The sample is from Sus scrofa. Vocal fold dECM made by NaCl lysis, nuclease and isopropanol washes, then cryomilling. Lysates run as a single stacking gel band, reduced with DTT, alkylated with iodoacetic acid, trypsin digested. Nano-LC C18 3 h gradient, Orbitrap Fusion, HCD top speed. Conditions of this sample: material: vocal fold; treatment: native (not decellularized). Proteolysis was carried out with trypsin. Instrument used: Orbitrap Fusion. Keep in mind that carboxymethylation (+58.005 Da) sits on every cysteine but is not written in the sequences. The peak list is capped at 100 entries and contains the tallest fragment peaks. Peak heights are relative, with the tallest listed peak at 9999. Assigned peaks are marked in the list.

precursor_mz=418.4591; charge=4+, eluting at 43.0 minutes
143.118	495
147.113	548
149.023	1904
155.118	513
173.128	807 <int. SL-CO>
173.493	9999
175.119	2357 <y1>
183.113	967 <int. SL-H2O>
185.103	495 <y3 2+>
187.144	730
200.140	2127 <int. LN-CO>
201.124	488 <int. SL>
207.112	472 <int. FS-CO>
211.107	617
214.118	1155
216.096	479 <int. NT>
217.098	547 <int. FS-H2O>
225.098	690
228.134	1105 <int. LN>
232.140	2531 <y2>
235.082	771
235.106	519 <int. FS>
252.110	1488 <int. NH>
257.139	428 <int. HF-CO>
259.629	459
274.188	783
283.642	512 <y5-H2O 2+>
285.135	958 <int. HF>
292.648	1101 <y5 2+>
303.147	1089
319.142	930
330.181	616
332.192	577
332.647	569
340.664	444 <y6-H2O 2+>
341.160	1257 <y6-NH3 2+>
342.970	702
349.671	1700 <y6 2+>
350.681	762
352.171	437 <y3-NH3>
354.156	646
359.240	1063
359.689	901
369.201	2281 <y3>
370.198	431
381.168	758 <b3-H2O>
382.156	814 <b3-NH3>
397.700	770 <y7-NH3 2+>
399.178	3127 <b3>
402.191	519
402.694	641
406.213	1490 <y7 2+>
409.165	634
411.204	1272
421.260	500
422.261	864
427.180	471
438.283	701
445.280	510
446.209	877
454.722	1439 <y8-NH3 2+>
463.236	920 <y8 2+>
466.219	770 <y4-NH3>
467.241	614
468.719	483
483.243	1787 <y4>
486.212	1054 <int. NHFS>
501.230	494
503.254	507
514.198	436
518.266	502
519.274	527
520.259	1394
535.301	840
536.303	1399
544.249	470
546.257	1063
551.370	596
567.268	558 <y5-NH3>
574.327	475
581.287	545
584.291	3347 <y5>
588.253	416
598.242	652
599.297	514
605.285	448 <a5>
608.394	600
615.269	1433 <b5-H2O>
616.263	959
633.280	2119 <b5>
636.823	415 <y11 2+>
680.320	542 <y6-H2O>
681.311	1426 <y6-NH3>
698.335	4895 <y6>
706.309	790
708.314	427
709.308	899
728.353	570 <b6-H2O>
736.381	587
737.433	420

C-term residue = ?
Arginine (R).

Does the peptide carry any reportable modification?
No reportable modification.

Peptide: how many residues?
14 residues long.

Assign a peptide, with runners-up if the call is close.
FNHFSLNLNTNHGR
Reliability: 0.99

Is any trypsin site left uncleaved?
No missed sites.

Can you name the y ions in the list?
y1, y2, y3, y4, y5, y6, y7, y8 and y11.

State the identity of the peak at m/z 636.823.
The signal at m/z 636.823 is annotated y11 2+: the last 11 residues (FSLNLNTNHGR), charge 2+.